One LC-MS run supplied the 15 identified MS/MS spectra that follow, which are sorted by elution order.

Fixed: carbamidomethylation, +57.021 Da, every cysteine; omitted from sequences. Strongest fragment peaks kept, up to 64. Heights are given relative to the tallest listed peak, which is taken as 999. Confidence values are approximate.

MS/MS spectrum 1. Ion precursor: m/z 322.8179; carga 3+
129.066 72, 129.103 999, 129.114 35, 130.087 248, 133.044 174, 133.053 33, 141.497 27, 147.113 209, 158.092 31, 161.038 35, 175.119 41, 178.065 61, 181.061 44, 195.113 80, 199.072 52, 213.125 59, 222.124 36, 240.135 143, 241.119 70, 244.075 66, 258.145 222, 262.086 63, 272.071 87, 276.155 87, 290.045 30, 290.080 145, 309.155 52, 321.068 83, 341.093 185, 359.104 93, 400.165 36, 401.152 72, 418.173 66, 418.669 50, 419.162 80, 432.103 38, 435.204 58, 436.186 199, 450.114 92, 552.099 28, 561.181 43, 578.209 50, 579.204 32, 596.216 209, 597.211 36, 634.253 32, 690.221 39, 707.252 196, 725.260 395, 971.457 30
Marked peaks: 147.113 y_1; 276.155 y_2; 436.186 y_3; 596.216 y_4; 725.260 y_5; 129.103 y_1-H2O; 130.087 y_1-NH3; 258.145 y_2-H2O; 418.173 y_3-H2O; 419.162 y_3-NH3; 578.209 y_4-H2O; 707.252 y_5-H2O; 418.669 y_6-NH3++; 432.103 internal ECC-H2O; 450.114 internal ECC; 133.044 immonium C(cam)
Call: LKECCEK [strong]

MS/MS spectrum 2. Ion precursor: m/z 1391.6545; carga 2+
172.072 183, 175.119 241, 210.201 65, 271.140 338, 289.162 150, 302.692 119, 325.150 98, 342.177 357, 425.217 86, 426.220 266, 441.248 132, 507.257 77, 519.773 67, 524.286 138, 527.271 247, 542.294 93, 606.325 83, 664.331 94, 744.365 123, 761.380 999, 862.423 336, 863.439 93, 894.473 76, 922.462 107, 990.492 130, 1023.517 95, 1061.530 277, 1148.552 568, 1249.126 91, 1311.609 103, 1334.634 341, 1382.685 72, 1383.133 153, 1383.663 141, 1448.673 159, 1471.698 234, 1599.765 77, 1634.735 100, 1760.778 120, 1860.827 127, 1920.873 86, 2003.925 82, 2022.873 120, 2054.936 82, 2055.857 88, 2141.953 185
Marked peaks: 175.119 y_1; 289.162 y_2; 426.220 y_3; 527.271 y_4; 664.331 y_5; 761.380 y_6; 862.423 y_7; 990.492 y_8; 1061.530 y_9; 1148.552 y_10; 1334.634 y_11; 1471.698 y_12; 1599.765 y_13; 1860.827 y_15; 2054.936 y_17; 2141.953 y_18; 172.072 b_2; 271.140 b_3; 342.177 b_4; 441.248 b_5; 542.294 b_6; 922.462 b_10; 1023.517 b_11; 1311.609 b_13; 1448.673 b_14; 1634.735 b_15; 1920.873 b_18; 744.365 y_6-NH3; 325.150 b_4-NH3; 524.286 b_6-H2O; 2003.925 b_19-H2O; 894.473 a_10; 1383.133 p-NH3++
Call: GNVAVTVSGHTCQHWSAQTPHTHNR [very strong]

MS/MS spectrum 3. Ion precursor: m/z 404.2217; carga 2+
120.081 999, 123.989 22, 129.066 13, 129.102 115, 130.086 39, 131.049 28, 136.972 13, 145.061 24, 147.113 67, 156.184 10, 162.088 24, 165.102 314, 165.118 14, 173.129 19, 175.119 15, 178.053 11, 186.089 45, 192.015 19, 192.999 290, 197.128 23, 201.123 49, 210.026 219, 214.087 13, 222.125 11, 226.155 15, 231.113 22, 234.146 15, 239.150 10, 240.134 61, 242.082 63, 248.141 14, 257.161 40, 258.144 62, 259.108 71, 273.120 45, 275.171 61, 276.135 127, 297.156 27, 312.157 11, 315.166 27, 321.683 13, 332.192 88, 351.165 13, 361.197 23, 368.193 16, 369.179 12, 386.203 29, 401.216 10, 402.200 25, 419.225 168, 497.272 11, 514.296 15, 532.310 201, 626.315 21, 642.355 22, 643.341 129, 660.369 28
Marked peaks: 147.113 y_1; 275.171 y_2; 332.192 y_3; 419.225 y_4; 532.310 y_5; 660.369 y_6; 276.135 b_2; 129.102 y_1-H2O; 130.086 y_1-NH3; 257.161 y_2-H2O; 258.144 y_2-NH3; 315.166 y_3-NH3; 401.216 y_4-H2O; 402.200 y_4-NH3; 514.296 y_5-H2O; 642.355 y_6-H2O; 643.341 y_6-NH3; 321.683 y_6-H2O++; 259.108 b_2-NH3; 248.141 a_2; 145.061 internal SG; 173.129 internal LS-CO; 186.089 internal GQ; 201.123 internal LS; 273.120 internal SGQ; 386.203 internal QLSG; 120.081 immonium F
Call: FQLSGQK [very strong]

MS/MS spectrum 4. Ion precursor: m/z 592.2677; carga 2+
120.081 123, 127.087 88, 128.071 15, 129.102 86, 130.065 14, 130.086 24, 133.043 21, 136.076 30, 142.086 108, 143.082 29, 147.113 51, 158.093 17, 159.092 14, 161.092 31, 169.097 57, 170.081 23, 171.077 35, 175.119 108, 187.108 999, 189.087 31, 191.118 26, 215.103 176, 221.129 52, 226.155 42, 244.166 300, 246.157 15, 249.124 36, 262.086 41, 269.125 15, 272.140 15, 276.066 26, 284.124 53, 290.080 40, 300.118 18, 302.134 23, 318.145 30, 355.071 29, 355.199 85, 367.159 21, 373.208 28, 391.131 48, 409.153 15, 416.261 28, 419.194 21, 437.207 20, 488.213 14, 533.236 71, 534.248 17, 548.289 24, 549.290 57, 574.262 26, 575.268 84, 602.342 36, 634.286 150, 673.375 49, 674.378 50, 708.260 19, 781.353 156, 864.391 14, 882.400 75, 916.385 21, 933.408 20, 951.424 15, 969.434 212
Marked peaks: 147.113 y_1; 244.166 y_2; 373.208 y_3; 533.236 y_4; 634.286 y_5; 781.353 y_6; 882.400 y_7; 969.434 y_8; 215.103 b_2; 302.134 b_3; 129.102 y_1-H2O; 130.086 y_1-NH3; 226.155 y_2-H2O; 355.199 y_3-H2O; 864.391 y_7-H2O; 951.424 y_8-H2O; 284.124 b_3-H2O; 187.108 a_2; 161.092 internal ST-CO; 171.077 internal ST-H2O; 189.087 internal ST; 221.129 internal TF-CO; 249.124 internal TF; 262.086 internal TC; 290.080 internal CE; 409.153 internal FTC; 120.081 immonium F; 133.043 immonium C(cam)
Call: DVSTFTCEPK [very strong]

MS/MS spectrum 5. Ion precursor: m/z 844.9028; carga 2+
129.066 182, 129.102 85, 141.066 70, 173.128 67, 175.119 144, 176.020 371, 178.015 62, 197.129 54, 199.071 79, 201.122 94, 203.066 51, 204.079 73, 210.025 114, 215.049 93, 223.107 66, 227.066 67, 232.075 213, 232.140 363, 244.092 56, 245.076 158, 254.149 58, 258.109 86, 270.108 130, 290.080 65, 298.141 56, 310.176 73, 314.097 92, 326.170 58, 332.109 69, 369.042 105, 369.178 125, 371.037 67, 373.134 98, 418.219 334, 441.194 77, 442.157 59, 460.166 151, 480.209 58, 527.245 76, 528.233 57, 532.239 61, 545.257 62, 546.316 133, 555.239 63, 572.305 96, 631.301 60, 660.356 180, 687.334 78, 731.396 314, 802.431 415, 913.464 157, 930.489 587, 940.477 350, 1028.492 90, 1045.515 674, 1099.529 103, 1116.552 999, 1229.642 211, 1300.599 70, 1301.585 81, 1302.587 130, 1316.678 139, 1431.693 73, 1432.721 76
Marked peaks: 175.119 y_1; 232.140 y_2; 418.219 y_3; 546.316 y_4; 660.356 y_5; 731.396 y_6; 802.431 y_7; 930.489 y_8; 1045.515 y_9; 1116.552 y_10; 1229.642 y_11; 1316.678 y_12; 1431.693 y_13; 129.066 b_2; 258.109 b_3; 373.134 b_4; 460.166 b_5; 913.464 y_8-NH3; 1028.492 y_9-NH3; 1099.529 y_10-NH3; 442.157 b_5-H2O; 555.239 b_6-H2O; 173.128 internal SL-CO; 201.122 internal SL; 203.066 internal DS; 227.066 internal ED-H2O; 244.092 internal DQ; 245.076 internal ED; 314.097 internal EDS-H2O; 332.109 internal EDS
Call: GAEDSLADQAANKWGR [very strong]

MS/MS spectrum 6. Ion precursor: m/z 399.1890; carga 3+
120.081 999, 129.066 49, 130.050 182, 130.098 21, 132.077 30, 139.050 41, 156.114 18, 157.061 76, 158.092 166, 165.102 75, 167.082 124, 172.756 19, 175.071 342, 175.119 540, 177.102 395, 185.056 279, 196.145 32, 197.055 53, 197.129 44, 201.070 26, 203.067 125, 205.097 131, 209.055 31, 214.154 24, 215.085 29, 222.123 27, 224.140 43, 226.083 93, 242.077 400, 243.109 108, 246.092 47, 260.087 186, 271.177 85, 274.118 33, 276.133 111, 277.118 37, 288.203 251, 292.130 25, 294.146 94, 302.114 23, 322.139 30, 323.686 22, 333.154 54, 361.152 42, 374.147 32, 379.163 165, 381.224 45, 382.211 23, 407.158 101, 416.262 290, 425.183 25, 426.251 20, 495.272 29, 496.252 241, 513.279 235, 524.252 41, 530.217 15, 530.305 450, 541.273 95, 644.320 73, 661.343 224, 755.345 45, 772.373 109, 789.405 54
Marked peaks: 175.119 y_1; 288.203 y_2; 416.262 y_3; 530.305 y_4; 661.343 y_5; 789.405 y_6; 203.067 b_2; 260.087 b_3; 407.158 b_4; 158.092 y_1-NH3; 271.177 y_2-NH3; 513.279 y_4-NH3; 644.320 y_5-NH3; 772.373 y_6-NH3; 185.056 b_2-H2O; 242.077 b_3-H2O; 175.071 a_2; 379.163 a_4; 177.102 internal GF-CO; 205.097 internal GF; 243.109 internal NQ; 246.092 internal MN; 274.118 internal SGF-H2O; 276.133 internal FQ; 292.130 internal SGF; 333.154 internal GFQ; 374.147 internal QMN; 120.081 immonium F
Call: DSGFQMNQLR [very strong]

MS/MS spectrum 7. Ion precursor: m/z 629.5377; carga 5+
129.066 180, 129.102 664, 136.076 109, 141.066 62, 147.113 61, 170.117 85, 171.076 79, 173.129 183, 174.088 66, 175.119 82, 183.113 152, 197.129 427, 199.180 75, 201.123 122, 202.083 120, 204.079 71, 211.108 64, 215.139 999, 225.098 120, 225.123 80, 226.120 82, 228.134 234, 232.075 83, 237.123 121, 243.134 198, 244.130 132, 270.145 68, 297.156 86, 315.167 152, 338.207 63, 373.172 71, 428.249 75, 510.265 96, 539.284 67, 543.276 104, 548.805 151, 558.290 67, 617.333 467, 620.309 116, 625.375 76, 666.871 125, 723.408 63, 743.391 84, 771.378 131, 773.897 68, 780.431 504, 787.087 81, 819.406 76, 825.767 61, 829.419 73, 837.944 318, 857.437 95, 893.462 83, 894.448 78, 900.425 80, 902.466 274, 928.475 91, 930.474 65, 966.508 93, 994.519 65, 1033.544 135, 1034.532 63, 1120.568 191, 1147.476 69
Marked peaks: 147.113 y_1; 625.375 y_5; 548.805 y_8++; 617.333 y_9++; 666.871 y_10++; 723.408 y_11++; 780.431 y_12++; 837.944 y_13++; 902.466 y_14++; 966.508 y_15++; 787.087 y_19+++; 243.134 b_2; 129.102 y_1-H2O; 893.462 y_14-H2O++; 225.123 b_2-H2O; 338.207 b_3-H2O; 539.284 b_5-H2O; 215.139 a_2; 173.129 internal SL-CO; 174.088 internal NS-CO; 183.113 internal SL-H2O; 201.123 internal SL; 202.083 internal NS; 226.120 internal PQ; 228.134 internal LN; 244.130 internal DK; 297.156 internal LNS-H2O; 315.167 internal LNS; 373.172 internal DKE; 428.249 internal ILNS
Call: EILNSLDKEAVKEDNLVHWERPQRPK [strong]

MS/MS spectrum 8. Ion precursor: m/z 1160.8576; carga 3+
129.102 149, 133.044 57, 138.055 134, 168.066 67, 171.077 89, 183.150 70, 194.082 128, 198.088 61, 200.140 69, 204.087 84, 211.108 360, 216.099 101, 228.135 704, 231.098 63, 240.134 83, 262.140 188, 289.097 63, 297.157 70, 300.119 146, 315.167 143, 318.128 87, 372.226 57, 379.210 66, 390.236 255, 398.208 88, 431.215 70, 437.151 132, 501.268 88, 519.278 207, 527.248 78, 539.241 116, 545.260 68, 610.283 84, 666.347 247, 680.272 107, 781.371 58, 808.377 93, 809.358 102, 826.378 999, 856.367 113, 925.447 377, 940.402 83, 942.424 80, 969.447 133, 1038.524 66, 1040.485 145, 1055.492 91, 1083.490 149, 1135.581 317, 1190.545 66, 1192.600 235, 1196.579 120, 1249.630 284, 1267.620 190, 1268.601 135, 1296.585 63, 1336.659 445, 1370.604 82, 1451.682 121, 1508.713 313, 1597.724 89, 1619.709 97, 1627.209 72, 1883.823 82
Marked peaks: 262.140 y_2; 390.236 y_3; 519.278 y_4; 666.347 y_5; 826.378 y_6; 925.447 y_7; 1038.524 y_8; 1135.581 y_9; 1192.600 y_10; 1249.630 y_11; 1336.659 y_12; 1451.682 y_13; 1508.713 y_14; 1883.823 y_17; 942.424 y_17++; 1296.585 y_25++; 1627.209 y_31++; 228.135 b_2; 315.167 b_3; 545.260 b_5; 1083.490 b_10; 1196.579 b_11; 1267.620 b_12; 1597.724 b_16; 129.102 y_1-H2O; 372.226 y_3-H2O; 501.268 y_4-H2O; 808.377 y_6-H2O; 809.358 y_6-NH3; 1190.545 y_23-H2O++; 211.108 b_2-NH3; 297.157 b_3-H2O; 398.208 b_4-H2O; 527.248 b_5-H2O; 200.140 a_2; 1055.492 a_10; 198.088 internal QS-H2O; 216.099 internal QS; 231.098 internal TE; 289.097 internal CQ; 300.119 internal STE-H2O; 318.128 internal STE; 379.210 internal AGHL; 431.215 internal STEL; 437.151 internal CFE; 133.044 immonium C(cam)
Call: VQSTELCAGHLAGGTDSCQGDSGGPLVCFEKDK [very strong]

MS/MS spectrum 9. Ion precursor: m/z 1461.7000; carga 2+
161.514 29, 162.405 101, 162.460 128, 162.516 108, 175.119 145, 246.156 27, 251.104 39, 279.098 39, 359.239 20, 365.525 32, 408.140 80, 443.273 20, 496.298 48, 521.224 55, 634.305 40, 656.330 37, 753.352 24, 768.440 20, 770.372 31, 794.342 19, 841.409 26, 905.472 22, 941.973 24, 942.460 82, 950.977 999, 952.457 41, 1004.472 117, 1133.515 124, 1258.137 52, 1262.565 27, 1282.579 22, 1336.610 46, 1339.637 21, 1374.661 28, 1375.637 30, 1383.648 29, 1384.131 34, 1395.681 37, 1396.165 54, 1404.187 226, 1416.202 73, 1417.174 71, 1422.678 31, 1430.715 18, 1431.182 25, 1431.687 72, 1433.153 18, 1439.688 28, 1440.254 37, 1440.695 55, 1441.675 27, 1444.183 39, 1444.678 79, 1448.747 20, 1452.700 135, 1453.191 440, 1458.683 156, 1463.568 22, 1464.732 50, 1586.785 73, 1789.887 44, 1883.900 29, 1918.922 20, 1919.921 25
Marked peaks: 175.119 y_1; 246.156 y_2; 359.239 y_3; 496.298 y_4; 656.330 y_5; 770.372 y_6; 841.409 y_7; 1004.472 y_8; 1133.515 y_9; 1262.565 y_10; 1458.683 y_12; 1586.785 y_13; 950.977 y_16++; 1258.137 y_21++; 1404.187 y_23++; 279.098 b_2; 408.140 b_3; 521.224 b_4; 634.305 b_5; 794.342 b_6; 1336.610 b_11; 1464.732 b_12; 1789.887 b_15; 1918.922 b_16; 1282.579 b_21++; 753.352 y_6-NH3; 1883.900 y_16-NH3; 941.973 y_16-H2O++; 942.460 y_16-NH3++; 1395.681 y_23-NH3++; 251.104 a_2; 1452.700 p-H2O++; 1453.191 p-NH3++; 443.273 internal GTRK; 1919.921 b_16 13C
Call: DYELLCLDGTRKPVEEYANCHLAR [very strong]

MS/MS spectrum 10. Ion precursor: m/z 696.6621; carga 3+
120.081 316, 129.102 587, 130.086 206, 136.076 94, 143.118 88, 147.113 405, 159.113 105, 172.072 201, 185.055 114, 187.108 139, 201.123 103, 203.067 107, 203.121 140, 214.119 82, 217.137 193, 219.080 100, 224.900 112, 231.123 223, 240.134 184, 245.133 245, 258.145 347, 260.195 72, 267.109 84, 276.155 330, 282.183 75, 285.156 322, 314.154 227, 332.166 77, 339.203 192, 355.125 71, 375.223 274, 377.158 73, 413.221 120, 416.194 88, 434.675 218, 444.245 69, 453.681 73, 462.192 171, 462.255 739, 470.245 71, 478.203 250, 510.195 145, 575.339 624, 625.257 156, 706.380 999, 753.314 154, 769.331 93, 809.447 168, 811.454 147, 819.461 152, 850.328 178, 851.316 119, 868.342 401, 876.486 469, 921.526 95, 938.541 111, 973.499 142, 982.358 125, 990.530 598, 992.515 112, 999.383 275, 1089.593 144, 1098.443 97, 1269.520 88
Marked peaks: 147.113 y_1; 276.155 y_2; 375.223 y_3; 462.255 y_4; 575.339 y_5; 706.380 y_6; 819.461 y_7; 876.486 y_8; 990.530 y_9; 1089.593 y_10; 625.257 b_5; 753.314 b_6; 377.158 b_6++; 868.342 b_7; 434.675 b_7++; 999.383 b_8; 1098.443 b_9; 1269.520 b_11; 129.102 y_1-H2O; 130.086 y_1-NH3; 258.145 y_2-H2O; 444.245 y_4-H2O; 973.499 y_9-NH3; 478.203 b_4-H2O; 850.328 b_7-H2O; 851.316 b_7-NH3; 982.358 b_8-NH3; 203.067 a_2; 159.113 internal SV-CO; 172.072 internal NG; 187.108 internal SV; 201.123 internal LS; 214.119 internal VN; 217.137 internal IM-CO; 245.133 internal IM; 267.109 internal HE; 285.156 internal NGI; 314.154 internal MLS-H2O; 332.166 internal MLS; 416.194 internal NGIM; 510.195 internal HEQD
Call: DDKHEQDMVNGIMLSVEK [very strong]

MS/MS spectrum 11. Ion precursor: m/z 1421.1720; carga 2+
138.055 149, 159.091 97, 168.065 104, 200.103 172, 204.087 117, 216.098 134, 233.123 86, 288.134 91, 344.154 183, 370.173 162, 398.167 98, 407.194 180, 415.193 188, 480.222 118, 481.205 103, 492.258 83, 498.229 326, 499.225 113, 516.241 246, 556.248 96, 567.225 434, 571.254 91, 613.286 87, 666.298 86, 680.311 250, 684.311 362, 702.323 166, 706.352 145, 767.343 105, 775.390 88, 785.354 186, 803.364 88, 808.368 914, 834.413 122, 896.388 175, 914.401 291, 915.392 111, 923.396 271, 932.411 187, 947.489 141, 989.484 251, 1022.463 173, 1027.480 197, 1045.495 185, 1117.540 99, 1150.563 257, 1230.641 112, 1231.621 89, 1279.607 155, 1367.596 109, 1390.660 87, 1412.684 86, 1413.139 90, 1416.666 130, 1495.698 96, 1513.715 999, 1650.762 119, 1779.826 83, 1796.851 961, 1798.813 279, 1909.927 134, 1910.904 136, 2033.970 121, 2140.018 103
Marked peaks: 407.194 y_3; 567.225 y_4; 680.311 y_5; 808.368 y_7; 923.396 y_8; 1022.463 y_9; 1150.563 y_10; 1279.607 y_11; 1416.666 y_12; 1513.715 y_13; 1796.851 y_15; 1909.927 y_16; 2140.018 y_18; 216.098 b_3; 344.154 b_4; 415.193 b_5; 516.241 b_6; 702.323 b_7; 803.364 b_8; 932.411 b_9; 1045.495 b_10; 2033.970 b_18; 1495.698 y_13-H2O; 1779.826 y_15-NH3; 398.167 b_5-NH3; 498.229 b_6-H2O; 684.311 b_7-H2O; 785.354 b_8-H2O; 914.401 b_9-H2O; 915.392 b_9-NH3; 1027.480 b_10-H2O; 200.103 internal AQ; 288.134 internal TW; 492.258 internal PHEK; 706.352 internal PHEKVD; 775.390 internal PWPHEK; 159.091 immonium W
Call: SGAQATWTELPWPHEKVDGALCMEK [very strong]

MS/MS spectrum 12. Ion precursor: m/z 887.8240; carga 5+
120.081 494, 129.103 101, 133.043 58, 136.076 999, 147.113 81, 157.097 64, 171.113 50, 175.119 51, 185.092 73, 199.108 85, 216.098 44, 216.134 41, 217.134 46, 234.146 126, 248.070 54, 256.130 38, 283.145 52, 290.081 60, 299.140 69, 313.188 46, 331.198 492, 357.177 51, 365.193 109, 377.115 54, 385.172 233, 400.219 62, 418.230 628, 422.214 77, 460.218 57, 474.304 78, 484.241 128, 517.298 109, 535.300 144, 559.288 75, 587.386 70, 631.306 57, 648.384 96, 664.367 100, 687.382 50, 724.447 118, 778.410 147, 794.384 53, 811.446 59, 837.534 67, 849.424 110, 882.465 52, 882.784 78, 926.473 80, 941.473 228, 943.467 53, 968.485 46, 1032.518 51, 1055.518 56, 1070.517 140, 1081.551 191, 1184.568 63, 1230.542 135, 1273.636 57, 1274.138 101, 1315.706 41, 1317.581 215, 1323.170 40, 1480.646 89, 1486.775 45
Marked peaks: 147.113 y_1; 234.146 y_2; 331.198 y_3; 418.230 y_4; 517.298 y_5; 664.367 y_6; 778.410 y_7; 941.473 y_8; 1070.517 y_9; 1230.542 y_10; 1317.581 y_11; 1480.646 y_12; 365.193 b_3; 422.214 b_4; 535.300 b_5; 648.384 b_6; 811.446 b_7; 926.473 b_8; 1055.518 b_9; 1184.568 b_10; 1081.551 b_18++; 1273.636 b_22++; 849.424 b_22+++; 1323.170 b_23++; 129.103 y_1-H2O; 216.134 y_2-H2O; 313.188 y_3-H2O; 157.097 y_3-H2O++; 400.219 y_4-H2O; 171.113 internal GI; 185.092 internal SP; 199.108 internal PT; 216.098 internal SQ; 248.070 internal SC; 256.130 internal PTG; 290.081 internal CE; 377.115 internal SCE; 385.172 internal PTGE; 460.218 internal PFSQ; 484.241 internal PTGEV; 559.288 internal PFSQV; 631.306 internal PTGEVF; 120.081 immonium F; 133.043 immonium C(cam); 136.076 immonium Y; 1274.138 b_22++ 13C
Call: INHGILYDEEKYKPFSQVPTGEVFYYSCEYNFVSPSK [very strong]

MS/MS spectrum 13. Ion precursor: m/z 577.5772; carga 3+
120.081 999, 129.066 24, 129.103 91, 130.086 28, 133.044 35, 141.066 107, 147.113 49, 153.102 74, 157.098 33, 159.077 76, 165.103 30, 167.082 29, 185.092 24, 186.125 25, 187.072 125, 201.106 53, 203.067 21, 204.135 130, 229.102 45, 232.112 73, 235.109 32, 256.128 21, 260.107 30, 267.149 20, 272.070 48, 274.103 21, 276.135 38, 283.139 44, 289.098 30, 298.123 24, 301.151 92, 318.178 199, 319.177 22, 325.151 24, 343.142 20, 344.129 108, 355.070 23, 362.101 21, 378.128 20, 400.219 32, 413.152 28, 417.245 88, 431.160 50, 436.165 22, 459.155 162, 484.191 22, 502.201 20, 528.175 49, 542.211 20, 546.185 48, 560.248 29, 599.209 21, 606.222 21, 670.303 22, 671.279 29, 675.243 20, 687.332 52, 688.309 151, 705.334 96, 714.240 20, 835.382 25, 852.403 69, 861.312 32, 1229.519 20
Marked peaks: 147.113 y_1; 204.135 y_2; 318.178 y_3; 417.245 y_4; 705.334 y_6; 852.403 y_7; 1229.519 y_10; 187.072 b_2; 274.103 b_3; 502.201 b_5; 129.103 y_1-H2O; 130.086 y_1-NH3; 186.125 y_2-H2O; 301.151 y_3-NH3; 400.219 y_4-NH3; 560.248 y_5-NH3; 688.309 y_6-NH3; 835.382 y_7-NH3; 484.191 b_5-H2O; 599.209 b_6-H2O; 714.240 b_7-H2O; 861.312 b_8-H2O; 159.077 a_2; 157.098 internal SP-CO; 167.082 internal SP-H2O; 185.092 internal SP; 201.106 internal PM-CO; 203.067 internal DS; 229.102 internal PM; 232.112 internal CV-CO; 260.107 internal CV; 276.135 internal FQ; 289.098 internal QC; 344.129 internal PMD; 362.101 internal MDD; 378.128 internal DDF; 431.160 internal DSPM; 436.165 internal FQC; 459.155 internal PMDD; 606.222 internal PMDDF; 120.081 immonium F; 133.044 immonium C(cam)
Call: ADSPMDDFFQCVNGK [very strong]

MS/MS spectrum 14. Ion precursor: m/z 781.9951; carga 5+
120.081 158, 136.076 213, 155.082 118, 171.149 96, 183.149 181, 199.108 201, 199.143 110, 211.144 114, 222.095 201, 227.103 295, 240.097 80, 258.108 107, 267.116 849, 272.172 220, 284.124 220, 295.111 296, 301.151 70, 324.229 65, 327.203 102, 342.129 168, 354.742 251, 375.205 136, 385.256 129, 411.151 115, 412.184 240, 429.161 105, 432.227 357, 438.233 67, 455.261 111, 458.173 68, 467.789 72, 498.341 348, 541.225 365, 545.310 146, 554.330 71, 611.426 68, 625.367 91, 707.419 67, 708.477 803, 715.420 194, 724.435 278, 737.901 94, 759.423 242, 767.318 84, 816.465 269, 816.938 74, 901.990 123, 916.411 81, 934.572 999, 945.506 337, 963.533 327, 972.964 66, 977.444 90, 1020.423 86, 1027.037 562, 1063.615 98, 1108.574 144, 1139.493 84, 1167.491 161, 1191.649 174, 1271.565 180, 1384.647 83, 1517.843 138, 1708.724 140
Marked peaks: 272.172 y_2; 385.256 y_3; 498.341 y_4; 611.426 y_5; 708.477 y_6; 354.742 y_6++; 934.572 y_8; 467.789 y_8++; 1063.615 y_9; 737.901 y_13++; 199.143 b_2; 455.261 b_5; 554.330 b_6; 724.435 b_8; 438.233 b_5-NH3; 171.149 a_2; 284.124 internal PGE; 324.229 internal PIL; 327.203 internal GVGI; 342.129 internal PED; 412.184 internal PGEQ; 429.161 internal PEDS; 541.225 internal PGEQE; 120.081 immonium F
Call: VVAQGVGIPEDSIFTMADRGECVPGEQEPEPILIPR [strong]

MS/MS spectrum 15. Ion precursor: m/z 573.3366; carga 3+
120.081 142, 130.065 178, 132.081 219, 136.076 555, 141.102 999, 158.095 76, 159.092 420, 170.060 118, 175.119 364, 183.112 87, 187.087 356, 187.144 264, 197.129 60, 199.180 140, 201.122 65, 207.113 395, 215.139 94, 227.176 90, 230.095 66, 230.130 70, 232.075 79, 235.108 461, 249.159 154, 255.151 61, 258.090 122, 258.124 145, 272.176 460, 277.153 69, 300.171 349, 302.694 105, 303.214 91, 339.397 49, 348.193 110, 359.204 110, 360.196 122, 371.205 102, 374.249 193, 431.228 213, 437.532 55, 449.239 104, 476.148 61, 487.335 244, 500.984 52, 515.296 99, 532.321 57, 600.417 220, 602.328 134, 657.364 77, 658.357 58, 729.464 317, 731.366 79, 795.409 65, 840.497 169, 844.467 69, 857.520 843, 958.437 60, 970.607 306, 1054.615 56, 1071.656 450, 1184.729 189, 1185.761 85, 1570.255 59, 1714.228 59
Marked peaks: 175.119 y_1; 303.214 y_2; 374.249 y_3; 487.335 y_4; 600.417 y_5; 729.464 y_6; 857.520 y_7; 970.607 y_8; 1071.656 y_9; 1184.729 y_10; 300.171 b_2; 371.205 b_3; 158.095 y_1-NH3; 840.497 y_7-NH3; 1054.615 y_9-NH3; 272.176 a_2; 187.144 internal LT-CO; 197.129 internal LT-H2O; 199.180 internal LL-CO; 207.113 internal AY-CO; 215.139 internal LT; 227.176 internal LL; 230.130 internal WA-CO; 235.108 internal AY; 249.159 internal YL-CO; 258.124 internal WA; 277.153 internal YL; 348.193 internal AYL; 449.239 internal AYLT; 136.076 immonium Y; 159.092 immonium W
Call: LWAYLTIQELLAKR [very strong]

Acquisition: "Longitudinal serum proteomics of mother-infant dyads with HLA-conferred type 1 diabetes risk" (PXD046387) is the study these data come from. The biological source of the sample is Homo sapiens. Conditions of this sample: material: serum; clinical group: HLA-conferred type 1 diabetes risk; time: time of delivery. Protein digestion was performed with trypsin. Fragmentation: HCD; instrument: Q Exactive HF.